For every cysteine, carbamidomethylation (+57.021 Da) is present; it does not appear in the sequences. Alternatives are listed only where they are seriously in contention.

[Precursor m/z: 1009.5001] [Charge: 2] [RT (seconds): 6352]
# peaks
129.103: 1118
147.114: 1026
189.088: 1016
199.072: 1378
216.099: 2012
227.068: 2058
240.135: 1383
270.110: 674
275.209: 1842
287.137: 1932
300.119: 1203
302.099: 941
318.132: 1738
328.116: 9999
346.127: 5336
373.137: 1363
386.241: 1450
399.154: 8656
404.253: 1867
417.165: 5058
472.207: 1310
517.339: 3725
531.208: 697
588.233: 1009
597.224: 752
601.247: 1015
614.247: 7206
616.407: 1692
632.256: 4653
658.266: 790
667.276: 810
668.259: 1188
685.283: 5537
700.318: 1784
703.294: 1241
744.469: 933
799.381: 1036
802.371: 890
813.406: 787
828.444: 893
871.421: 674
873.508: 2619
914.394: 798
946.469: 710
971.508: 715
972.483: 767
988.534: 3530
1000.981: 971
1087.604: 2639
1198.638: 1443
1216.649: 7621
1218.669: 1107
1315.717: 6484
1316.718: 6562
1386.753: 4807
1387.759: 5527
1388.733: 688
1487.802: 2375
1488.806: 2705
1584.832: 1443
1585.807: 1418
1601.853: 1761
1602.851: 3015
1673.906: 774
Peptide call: (+42.01)-SDTANTAVEVDEQVIEKK
Chance of being right: 0.99
Other contenders: none
Precursor error: +0.2 ppm
Explained intensity: 83%
Protein: CSD domain-containing protein (cey-3, P91398)
Residues: 2-19
Precursor neutral mass: 2016.986 Da
Order taken from the database: S1-T3
Annotated peaks:
129.10 y1-H2O
147.11 y1
216.10 int NT
227.07 b2-H2O
275.21 y2
287.14 int TAN
318.13 a3
328.12 b3-H2O
346.13 b3
373.14 int DEQ
386.24 y3-H2O
399.15 b4-H2O
404.25 y3
417.17 b4
472.21 int VDEQ
517.34 y4
531.21 b5
614.25 b6-H2O
616.41 y5
632.26 b6
685.28 b7-H2O
703.29 b7
744.47 y6
873.51 y7
971.51 y8-NH3
988.53 y8
1087.60 y9
1198.64 y10-H2O
1216.65 y10
1315.72 y11
1316.72 y11 isotope
1386.75 y12
1387.76 y12 isotope
1487.80 y13
1488.81 y13 isotope
1584.83 y14-NH3
1601.85 y14
1602.85 y14 isotope

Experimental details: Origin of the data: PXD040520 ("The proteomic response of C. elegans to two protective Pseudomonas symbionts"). Sample organism: Caenorhabditis elegans. Recorded for this sample: material: whole body; genotype: wild type; treatment: Pseudomonas lurida MYb11; time: 12 h post L4 (young adult); medium: peptone-free medium plates. The sample was digested using trypsin. The instrument in this experiment was Orbitrap Fusion Lumos; ions were fragmented by HCD.